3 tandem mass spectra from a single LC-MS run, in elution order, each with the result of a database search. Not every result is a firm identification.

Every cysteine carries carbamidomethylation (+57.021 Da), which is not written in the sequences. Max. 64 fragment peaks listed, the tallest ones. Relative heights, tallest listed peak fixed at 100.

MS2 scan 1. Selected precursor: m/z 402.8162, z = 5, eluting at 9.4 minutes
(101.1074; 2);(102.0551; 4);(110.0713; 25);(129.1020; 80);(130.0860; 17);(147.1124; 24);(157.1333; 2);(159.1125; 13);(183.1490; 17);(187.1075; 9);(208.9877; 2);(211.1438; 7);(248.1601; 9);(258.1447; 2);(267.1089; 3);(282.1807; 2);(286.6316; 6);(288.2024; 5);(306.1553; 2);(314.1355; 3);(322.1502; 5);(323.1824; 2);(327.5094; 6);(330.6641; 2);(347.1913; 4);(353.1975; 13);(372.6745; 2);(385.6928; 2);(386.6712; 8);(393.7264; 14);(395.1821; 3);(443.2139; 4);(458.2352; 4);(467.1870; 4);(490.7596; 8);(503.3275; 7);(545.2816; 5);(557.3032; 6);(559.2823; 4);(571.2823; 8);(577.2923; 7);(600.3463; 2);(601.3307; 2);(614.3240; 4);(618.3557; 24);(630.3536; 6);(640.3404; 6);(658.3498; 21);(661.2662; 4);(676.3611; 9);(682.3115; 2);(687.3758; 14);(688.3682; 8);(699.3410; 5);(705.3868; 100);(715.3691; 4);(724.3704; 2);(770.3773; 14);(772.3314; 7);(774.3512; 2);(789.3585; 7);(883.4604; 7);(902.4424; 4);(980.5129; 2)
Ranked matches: {"KGHHEAEIKPLAQS[+27.9949]HATK": "30%", "KGHHEAEIKPLAQSHAT[+27.9949]K": "25%", "KGHHEAELKPLAQS[+27.9949]HATK": "25%", "another sequence or form": "20%"}
Interpreted peaks for the leading candidate: a1 = 101.1074 | imm E = 102.0551 | imm H = 110.0713 | y1-18 = 129.1020 | y1-17 = 130.0860 | y1 = 147.1124 | y2 = 248.1601 | internal PLA = 282.1807 | b5-17^2+ = 286.6316 | b3-17 = 306.1553 | b6-17^2+ = 322.1502 | b3 = 323.1824 | y9^3+ = 327.5094 | b6^2+ = 330.6641 | y7^2+ = 385.6928 | b7-17^2+ = 386.6712 | b7^2+ = 395.1821 | b4-17 = 443.2139 | internal HEAE = 467.1870 | y9^2+ = 490.7596 | y5 = 571.2823 | y6-17 = 682.3115 | y6 = 699.3410 | y7 = 770.3773 | b7-17 = 772.3314 | b7 = 789.3585 | y8 = 883.4604 | b8 = 902.4424 | y9 = 980.5129

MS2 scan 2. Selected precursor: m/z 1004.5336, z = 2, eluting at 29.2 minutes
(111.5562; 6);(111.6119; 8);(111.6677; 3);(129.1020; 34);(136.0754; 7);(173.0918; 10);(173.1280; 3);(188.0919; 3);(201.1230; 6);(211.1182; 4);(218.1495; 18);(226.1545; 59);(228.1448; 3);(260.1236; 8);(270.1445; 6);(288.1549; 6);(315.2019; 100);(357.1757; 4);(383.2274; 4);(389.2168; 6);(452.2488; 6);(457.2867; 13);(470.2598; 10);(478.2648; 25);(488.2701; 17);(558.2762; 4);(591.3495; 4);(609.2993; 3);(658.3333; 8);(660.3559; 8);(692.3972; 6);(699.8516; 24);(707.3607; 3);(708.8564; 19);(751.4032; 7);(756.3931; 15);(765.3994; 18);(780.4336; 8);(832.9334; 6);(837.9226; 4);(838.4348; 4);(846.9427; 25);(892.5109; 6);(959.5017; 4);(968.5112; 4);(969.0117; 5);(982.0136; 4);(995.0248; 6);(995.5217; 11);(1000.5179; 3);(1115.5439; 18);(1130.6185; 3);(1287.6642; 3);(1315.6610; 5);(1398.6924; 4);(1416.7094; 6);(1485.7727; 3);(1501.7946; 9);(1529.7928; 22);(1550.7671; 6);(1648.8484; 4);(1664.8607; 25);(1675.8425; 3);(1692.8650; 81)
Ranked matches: {"ARTKPPEGYDTVTLYPKA at M+1": "99%"}
Chemical formula: C91H143N23O28 | Calculated mass: 2006.0473 Da | Bonds covered: 12 of 17 | Protein's organism: Homo sapiens
Interpreted peaks: imm Y = 136.0754 | y2-17 = 201.1230 | b2-17 = 211.1182 | y2 = 218.1495 | internal KP = 226.1545 | b2 = 228.1448 | y3 = 315.2019 | internal YPK = 389.2168 | internal KPPE = 452.2488 | b4 = 457.2867 | y4 = 478.2648 | b10^2+ = 558.2762 | y5 = 591.3495 | b12^2+ = 658.3333 | y6 = 692.3972 | b13-18^2+ = 699.8516 | b13^2+ = 708.8564 | b14-18^2+ = 756.3931 | b14^2+ = 765.3994 | b7 = 780.4336 | b15-18^2+ = 837.9226 | y8 = 892.5109 | b17^2+ = 959.5017 | y17^2+ = 968.5112 | y17^2+ iso1 = 969.0117 | parent-18^2+ = 995.0248 | parent-17^2+ = 995.5217 | b9 = 1000.5179 | b10 = 1115.5439 | a12 = 1287.6642 | b12 = 1315.6610 | b13-18 = 1398.6924 | b13 = 1416.7094 | a14 = 1501.7946 | b14 = 1529.7928 | y14 = 1550.7671 | a15 = 1664.8607 | b15-17 = 1675.8425 | b15 = 1692.8650

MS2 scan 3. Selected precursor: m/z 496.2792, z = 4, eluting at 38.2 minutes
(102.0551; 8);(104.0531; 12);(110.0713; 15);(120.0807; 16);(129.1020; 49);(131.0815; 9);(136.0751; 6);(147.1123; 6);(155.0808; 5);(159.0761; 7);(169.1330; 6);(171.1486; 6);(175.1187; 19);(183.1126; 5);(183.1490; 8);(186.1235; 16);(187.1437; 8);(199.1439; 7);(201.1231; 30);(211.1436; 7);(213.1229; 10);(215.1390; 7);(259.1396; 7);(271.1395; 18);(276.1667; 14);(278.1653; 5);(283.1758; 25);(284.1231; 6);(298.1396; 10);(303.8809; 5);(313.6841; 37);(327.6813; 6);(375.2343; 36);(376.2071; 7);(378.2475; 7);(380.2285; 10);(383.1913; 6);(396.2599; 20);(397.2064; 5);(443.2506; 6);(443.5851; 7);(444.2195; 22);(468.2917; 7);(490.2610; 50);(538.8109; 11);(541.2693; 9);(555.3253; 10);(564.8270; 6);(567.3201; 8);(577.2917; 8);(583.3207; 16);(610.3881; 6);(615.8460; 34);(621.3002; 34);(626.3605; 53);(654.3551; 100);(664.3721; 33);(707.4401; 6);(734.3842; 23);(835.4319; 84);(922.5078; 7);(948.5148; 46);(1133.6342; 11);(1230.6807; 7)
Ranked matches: {"ASERPLPPGKITLMDVTR at M+1": "99%"}
Chemical formula: C86H149N25O26S | Calculated mass: 1980.0826 Da | Bonds covered: 15 of 17 | Protein's organism: Homo sapiens
Interpreted peaks: imm E = 102.0551 | imm M = 104.0531 | a2 = 131.0815 | internal PG = 155.0808 | b2 = 159.0761 | y1 = 175.1187 | internal VT-18 = 183.1126 | internal PL-28 = 183.1490 | internal GK = 186.1235 | internal IT-28 = 187.1437 | internal VT = 201.1231 | internal PL = 211.1436 | internal IT = 215.1390 | y2-17 = 259.1396 | b5^2+ = 271.1395 | y2 = 276.1667 | internal PGK = 283.1758 | b6^2+ = 327.6813 | y3 = 375.2343 | b7^2+ = 376.2071 | internal PPGK = 380.2285 | internal PGKI = 396.2599 | y12^3+ = 443.2506 | y12^3+ iso1 = 443.5851 | b4 = 444.2195 | y4 = 490.2610 | y9^2+ = 538.8109 | b5 = 541.2693 | b11-18^2+ = 564.8270 | y10^2+ = 567.3201 | internal PGKITL = 610.3881 | y11^2+ = 615.8460 | y5 = 621.3002 | a6 = 626.3605 | b6 = 654.3551 | y12^2+ = 664.3721 | y6 = 734.3842 | y7 = 835.4319 | y8 = 948.5148 | y10 = 1133.6342 | y11 = 1230.6807

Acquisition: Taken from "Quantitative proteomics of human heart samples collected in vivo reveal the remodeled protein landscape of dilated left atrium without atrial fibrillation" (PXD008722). The specimen is from Homo sapiens. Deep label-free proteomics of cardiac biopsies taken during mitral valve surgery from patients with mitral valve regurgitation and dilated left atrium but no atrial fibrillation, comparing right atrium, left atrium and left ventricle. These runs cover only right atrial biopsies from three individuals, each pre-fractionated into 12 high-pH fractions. Conditions of this sample: material: right atrium biopsy; clinical group: mitral valve regurgitation; fraction: 3. Proteins were subjected to digestion with trypsin. Instrument: Q Exactive; fragmentation: HCD.